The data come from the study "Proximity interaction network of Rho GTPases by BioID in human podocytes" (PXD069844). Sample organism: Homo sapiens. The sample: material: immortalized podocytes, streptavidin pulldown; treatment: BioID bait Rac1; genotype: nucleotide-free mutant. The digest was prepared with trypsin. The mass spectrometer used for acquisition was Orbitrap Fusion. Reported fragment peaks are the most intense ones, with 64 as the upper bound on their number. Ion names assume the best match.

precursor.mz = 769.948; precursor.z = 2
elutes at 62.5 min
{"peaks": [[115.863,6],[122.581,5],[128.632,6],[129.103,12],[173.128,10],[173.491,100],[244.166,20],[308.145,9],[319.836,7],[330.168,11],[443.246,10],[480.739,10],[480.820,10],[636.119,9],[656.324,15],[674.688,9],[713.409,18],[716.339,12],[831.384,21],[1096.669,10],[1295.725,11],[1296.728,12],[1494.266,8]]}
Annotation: y2 +PK (244.166), y9 (1096.669), y12++ +SEL (713.409), b3 +ISE (330.168), b4 +L (443.246), b11 (1295.725), y1-H2O (129.103), a2 (173.128), b11 M+1 (1296.728)
Assignment: ISELIK[Carboxymethyl]RPNVSPK - 0.35; alternatively other - 0.65
Neutral mass: 1537.881 Da